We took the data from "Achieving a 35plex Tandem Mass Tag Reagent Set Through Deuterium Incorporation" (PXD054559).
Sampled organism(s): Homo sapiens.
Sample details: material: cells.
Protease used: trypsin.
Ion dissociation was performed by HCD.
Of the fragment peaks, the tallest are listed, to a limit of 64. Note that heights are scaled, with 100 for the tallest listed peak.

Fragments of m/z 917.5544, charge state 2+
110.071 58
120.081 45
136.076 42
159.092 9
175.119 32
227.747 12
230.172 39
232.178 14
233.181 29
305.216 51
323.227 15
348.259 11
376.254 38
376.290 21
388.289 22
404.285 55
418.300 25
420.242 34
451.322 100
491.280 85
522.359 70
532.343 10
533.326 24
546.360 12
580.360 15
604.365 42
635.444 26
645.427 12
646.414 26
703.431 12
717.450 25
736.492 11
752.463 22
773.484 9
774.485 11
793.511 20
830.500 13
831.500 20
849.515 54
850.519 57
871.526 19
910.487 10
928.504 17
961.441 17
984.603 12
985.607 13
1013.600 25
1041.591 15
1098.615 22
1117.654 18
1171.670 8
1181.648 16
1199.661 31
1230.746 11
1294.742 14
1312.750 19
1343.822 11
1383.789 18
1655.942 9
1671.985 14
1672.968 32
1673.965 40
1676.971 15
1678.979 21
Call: [+304.2071]-ADLINN[-17.0265]LGTIAK[+304.2071] (moderate)
Assigned peaks:
* 305.216 = intact tag
* 348.259 = a1
* 376.254 = b1
* 451.322 = y1
* 491.280 = b2
* 522.359 = y2
* 604.365 = b3
* 635.444 = y3
* 717.450 = b4
* 736.492 = y4
* 793.511 = y5
* 831.500 = b5
* 928.504 = b6
* 985.607 = y7-18
* 1013.600 = a7
* 1041.591 = b7
* 1098.615 = b8
* 1117.654 = y8
* 1171.670 = a9
* 1181.648 = b9-18
* 1199.661 = b9
* 1230.746 = y9
* 1294.742 = b10-18
* 1312.750 = b10
* 1343.822 = y10
* 1383.789 = b11